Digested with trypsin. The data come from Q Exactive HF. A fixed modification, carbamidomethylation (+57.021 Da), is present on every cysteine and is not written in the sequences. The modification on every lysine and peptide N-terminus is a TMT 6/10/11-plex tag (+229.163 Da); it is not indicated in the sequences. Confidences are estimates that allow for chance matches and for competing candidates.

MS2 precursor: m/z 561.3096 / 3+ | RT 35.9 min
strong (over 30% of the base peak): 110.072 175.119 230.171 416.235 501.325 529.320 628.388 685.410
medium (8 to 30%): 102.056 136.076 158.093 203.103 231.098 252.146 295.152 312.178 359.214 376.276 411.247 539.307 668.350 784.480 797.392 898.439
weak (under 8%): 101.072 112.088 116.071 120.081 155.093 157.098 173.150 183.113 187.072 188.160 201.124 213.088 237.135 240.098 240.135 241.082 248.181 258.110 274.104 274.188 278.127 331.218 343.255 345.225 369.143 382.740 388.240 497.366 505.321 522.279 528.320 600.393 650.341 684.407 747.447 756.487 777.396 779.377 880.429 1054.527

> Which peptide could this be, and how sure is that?
EGIVGVTEEQVHR (very strong)

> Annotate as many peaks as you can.
101.072 immonium Q, 102.056 immonium E, 110.072 immonium H, 112.088 immonium R-NH3, 157.098 int VG, 158.093 y(1)-NH3, 175.119 y(1), 183.113 int VT-H2O, 201.124 int VT, 203.103 int TE-CO, 213.088 int TE-H2O, 230.171 whole tag, 231.098 int TE, 237.135 int VH, 240.098 int EQ-H2O, 258.110 int EQ, 295.152 y(2)-NH3, 312.178 y(2), 331.218 a(1), 359.214 b(1), 388.240 a(2), 411.247 y(3), 416.235 b(2), 501.325 a(3), 522.279 y(4)-NH3, 529.320 b(3), 539.307 y(4), 600.393 a(4), 628.388 b(4), 650.341 y(5)-H2O, 668.350 y(5), 685.410 b(5), 756.487 a(6), 779.377 y(6)-H2O, 784.480 b(6), 797.392 y(6), 880.429 y(7)-H2O, 898.439 y(7), 1054.527 y(9)